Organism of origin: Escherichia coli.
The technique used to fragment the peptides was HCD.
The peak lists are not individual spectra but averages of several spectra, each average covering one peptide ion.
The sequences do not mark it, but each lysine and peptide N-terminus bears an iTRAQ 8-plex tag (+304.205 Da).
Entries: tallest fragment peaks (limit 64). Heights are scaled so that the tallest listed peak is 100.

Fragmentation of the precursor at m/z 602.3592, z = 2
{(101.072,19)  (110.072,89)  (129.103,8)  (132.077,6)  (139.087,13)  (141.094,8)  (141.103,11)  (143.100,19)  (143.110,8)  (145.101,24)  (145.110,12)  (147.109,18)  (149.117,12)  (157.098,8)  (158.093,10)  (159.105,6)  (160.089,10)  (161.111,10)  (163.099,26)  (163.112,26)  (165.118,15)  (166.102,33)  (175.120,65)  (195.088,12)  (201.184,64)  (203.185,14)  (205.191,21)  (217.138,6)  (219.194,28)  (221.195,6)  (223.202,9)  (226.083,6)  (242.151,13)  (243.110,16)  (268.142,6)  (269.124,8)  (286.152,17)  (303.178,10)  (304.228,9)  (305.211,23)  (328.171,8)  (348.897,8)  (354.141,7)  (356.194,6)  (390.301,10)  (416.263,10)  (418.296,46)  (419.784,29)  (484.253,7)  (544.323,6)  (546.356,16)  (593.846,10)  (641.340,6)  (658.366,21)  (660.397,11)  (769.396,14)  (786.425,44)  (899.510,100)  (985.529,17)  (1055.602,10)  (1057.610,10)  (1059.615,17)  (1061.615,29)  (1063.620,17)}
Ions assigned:
y1 175.120
y2 303.178
y3 416.263
y4 544.323
y5 658.366
y6 786.425
b1 418.296
b2 546.356
b3 660.397
y1-NH3 158.093
y2-NH3 286.152
y5-NH3 641.340
y6-NH3 769.396
a1 390.301
parent-NH3++ 593.846
int. NQL 356.194
int. QNQL 484.253
immonium Q 101.072
intact tag 305.211
Candidate: LQNQLQR - almost certain, 99%
PTMs: only the fixed ones
Chemical formula: C44[13C]7H90N17[15N]O15
Monoisotopic mass: 1202.7038 Da
Intensity explained: 30%
From protein: Anaerobic glycerol-3-phosphate dehydrogenase subunit B (glpB, P13033)
Location: 258-264
Species: Escherichia coli